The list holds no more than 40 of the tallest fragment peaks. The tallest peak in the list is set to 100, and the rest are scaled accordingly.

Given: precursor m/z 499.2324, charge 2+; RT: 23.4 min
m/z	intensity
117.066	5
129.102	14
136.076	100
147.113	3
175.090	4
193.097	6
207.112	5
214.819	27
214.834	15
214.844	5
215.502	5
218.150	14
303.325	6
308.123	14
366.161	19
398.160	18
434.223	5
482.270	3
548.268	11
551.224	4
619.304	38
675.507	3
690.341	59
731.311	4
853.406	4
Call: SGYAANSEAK
Probability correct: 99%
Close rivals: n/a
Mods: none; Intensity explained: 68%; Backbone bonds with an ion: 7 of 9; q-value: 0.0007
Ion assignments: 117.066 is a2, 129.102 is y1-H2O, 136.076 is immonium Y, 147.113 is y1, 218.150 is y2, 308.123 is b3, 434.223 is y4, 548.268 is y5, 619.304 is y6, 690.341 is y7, 853.406 is y8

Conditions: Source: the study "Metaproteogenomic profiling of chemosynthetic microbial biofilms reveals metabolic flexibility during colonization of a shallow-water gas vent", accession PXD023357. The digest was prepared with trypsin.